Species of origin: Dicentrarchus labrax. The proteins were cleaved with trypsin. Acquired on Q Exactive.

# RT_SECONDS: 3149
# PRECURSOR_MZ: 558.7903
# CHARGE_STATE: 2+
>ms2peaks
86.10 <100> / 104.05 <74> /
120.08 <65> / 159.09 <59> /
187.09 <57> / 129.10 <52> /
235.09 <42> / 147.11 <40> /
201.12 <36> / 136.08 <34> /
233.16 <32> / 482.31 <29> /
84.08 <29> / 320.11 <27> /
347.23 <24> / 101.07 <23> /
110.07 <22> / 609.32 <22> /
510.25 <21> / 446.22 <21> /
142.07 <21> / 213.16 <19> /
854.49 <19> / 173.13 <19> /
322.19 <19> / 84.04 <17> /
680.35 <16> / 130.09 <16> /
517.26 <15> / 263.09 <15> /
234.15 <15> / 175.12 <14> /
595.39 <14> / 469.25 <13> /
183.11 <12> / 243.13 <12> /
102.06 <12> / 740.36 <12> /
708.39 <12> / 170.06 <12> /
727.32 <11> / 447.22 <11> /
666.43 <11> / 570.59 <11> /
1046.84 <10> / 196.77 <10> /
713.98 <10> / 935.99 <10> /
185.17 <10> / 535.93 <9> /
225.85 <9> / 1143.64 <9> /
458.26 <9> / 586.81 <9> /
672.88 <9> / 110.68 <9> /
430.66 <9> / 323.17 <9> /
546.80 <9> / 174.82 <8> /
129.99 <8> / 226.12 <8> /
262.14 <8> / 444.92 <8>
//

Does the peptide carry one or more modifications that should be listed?
Modifications to report: none.

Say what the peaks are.
y_1 = 147.11; y_4 = 482.31; y_5 = 595.39; y_6 = 666.43; y_8 = 854.49; b_2 = 263.09; b_3 = 320.11; y_1-H2O = 129.10; y_1-NH3 = 130.09; a_2 = 235.09; int. AIH = 322.19; imm(K-NH3) = 84.08; imm(L/I) = 86.10; imm(M) = 104.05; imm(H) = 110.07

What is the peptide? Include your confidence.
- MMGMAIHVVK (prob. 99%)

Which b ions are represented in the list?
b2 and b3.

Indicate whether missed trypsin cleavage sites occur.
None present.

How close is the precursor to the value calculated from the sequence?
theoretical_mz=558.7900; error=+0.6 ppm.

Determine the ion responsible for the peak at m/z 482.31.
The peak at m/z 482.31 is the ion y_4, which here means the last 4 residues (HVVK), charge 1+.